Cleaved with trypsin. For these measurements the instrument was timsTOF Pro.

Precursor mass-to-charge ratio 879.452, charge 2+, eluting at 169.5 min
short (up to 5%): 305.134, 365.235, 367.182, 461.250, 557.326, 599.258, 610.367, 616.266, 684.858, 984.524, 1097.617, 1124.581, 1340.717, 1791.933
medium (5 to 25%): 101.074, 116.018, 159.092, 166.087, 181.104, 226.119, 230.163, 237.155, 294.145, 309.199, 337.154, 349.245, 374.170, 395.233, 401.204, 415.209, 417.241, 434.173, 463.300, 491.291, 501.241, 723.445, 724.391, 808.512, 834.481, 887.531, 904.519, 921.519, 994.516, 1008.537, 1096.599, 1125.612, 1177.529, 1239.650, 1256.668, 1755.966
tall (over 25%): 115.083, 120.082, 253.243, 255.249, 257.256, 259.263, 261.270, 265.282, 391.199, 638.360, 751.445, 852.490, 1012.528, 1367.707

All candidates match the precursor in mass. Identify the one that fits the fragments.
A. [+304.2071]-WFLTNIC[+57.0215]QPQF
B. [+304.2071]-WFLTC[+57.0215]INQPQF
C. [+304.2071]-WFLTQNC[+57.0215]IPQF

Candidate B. Number of matched b and y ions: 9 for A, 11 for B and 8 for C.

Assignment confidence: 0.99
Peak annotations:
m/z 166.087: y1
m/z 294.145: y2
m/z 391.199: y3
m/z 491.291: b1
m/z 638.360: b2
m/z 751.445: b3
m/z 852.490: b4
m/z 1012.528: b5
m/z 1125.612: b6
m/z 1239.650: b7
m/z 1367.707: b8
m/z 374.170: y3-NH3
m/z 501.241: y4-H2O
m/z 616.266: y5-NH3
m/z 834.481: b4-H2O
m/z 994.516: b5-H2O
m/z 463.300: a1
m/z 610.367: a2
m/z 723.445: a3
m/z 984.524: a5
m/z 1097.617: a6
m/z 120.082: immonium F
m/z 159.092: immonium W